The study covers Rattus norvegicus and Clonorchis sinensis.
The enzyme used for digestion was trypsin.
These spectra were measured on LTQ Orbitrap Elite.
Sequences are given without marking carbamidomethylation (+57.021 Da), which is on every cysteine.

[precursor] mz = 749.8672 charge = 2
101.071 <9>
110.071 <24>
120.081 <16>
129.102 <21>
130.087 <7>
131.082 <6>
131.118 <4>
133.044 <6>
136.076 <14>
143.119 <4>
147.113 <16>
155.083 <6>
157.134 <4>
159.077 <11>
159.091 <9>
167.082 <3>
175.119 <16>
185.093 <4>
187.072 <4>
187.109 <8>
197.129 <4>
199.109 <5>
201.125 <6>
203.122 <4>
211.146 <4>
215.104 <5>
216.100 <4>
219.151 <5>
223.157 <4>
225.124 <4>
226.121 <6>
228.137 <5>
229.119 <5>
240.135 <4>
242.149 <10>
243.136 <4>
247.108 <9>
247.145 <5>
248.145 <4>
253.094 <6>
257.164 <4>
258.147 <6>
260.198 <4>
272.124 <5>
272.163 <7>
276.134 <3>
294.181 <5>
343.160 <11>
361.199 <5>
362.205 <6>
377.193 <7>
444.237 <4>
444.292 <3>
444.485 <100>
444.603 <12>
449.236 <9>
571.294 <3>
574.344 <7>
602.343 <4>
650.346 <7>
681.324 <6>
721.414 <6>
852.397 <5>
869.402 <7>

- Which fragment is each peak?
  {"y1 +K": 147.113, "y3 +SQ": 362.205, "y4 +S": 449.236, "y6 +TM": 681.324, "y8 +ST": 869.402, "b2 +SA": 159.077, "b3 +I": 272.163, "y1-H2O": 129.102, "y1-NH3": 130.087, "y2-NH3": 258.147, "a2": 131.082, "Imm-Q": 101.071}

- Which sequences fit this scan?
  SAIQMVSTTMSSQK [99%]